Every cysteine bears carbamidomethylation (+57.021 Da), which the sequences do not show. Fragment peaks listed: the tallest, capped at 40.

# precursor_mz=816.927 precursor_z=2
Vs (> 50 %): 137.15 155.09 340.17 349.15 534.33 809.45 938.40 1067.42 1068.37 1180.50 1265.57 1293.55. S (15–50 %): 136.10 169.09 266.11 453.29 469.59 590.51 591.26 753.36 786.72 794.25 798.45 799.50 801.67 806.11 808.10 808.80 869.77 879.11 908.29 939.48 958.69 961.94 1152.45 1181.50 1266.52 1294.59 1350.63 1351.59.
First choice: unknown
Measured neutral mass: 1631.839 Da

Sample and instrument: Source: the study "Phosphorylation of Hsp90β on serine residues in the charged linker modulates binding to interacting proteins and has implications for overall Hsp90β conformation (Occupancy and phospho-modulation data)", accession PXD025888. Species: Homo sapiens. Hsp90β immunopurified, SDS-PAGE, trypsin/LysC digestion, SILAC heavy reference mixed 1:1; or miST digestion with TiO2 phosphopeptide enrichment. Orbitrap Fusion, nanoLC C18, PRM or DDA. Instrument: Orbitrap Fusion. Expect fragment mass errors of up to 0.5 m/z.